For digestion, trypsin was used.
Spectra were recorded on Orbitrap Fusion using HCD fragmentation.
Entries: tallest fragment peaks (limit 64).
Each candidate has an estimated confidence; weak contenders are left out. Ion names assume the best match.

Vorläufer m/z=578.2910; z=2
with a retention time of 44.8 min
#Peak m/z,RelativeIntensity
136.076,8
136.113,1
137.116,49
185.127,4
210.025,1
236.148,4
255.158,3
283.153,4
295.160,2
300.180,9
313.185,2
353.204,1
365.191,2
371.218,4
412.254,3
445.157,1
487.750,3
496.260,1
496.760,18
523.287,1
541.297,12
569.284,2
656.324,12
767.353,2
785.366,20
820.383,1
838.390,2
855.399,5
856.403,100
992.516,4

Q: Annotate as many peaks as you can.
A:
856.403 → y7
785.366 → y6
496.760 → y8 2+
656.324 → y5
541.297 → y4
300.180 → b2
136.076 → Imm-Y
185.127 → y1
371.218 → b3
283.153 → b2-NH3
992.516 → y8
412.254 → y3
487.750 → y8-H2O 2+
838.390 → y7-H2O
767.353 → y6-H2O
569.284 → prec-H2O 2+
313.185 → y2
353.204 → b3-H2O
445.157 → internal-AEDE
523.287 → y4-H2O

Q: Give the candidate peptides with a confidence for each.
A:
1. YK[Label:13C(6)15N(2)]AEDEVQR[Label:13C(6)15N(4)] [secure, 99%]